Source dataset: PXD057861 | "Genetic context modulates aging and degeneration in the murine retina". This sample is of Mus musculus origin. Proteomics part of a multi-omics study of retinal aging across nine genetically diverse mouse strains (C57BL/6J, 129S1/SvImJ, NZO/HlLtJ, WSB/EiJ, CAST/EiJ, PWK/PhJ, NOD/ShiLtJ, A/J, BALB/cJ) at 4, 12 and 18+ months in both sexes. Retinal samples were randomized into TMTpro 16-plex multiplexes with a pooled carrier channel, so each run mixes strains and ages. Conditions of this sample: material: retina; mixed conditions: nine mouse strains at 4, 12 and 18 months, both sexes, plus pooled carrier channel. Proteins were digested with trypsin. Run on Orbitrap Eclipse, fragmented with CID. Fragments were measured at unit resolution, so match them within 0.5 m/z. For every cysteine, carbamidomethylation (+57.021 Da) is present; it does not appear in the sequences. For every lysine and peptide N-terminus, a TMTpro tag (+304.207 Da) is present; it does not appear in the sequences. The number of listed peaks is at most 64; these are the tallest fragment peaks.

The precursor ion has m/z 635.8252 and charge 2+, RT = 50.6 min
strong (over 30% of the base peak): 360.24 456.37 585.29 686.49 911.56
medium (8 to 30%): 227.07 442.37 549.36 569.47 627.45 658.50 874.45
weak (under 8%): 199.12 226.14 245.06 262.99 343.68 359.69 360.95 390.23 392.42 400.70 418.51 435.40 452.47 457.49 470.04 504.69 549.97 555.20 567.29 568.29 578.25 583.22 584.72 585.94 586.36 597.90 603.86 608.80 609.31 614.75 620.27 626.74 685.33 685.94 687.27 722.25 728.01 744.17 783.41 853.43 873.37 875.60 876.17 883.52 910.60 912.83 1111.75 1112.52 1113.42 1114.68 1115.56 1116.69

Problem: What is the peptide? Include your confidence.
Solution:
1. LMHPQPED 0.99

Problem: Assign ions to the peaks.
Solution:
245.06 → y2-H2O
360.24 → y3
456.37 → b5^2
549.36 → b2
568.29 → y5-NH3
569.47 → b7^2
585.29 → y5
658.50 → a3
686.49 → b3
722.25 → y6
883.52 → a5
911.56 → b5

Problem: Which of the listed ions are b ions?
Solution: b2, b3, b5 and b7.

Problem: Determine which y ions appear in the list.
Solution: y3, y5 and y6.

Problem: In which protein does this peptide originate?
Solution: S-arrestin (Sag, P20443), residues 356 to 363.

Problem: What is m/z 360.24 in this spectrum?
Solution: m/z 360.24 is labelled y3, which refers to the last 3 residues (PED), charge 1+.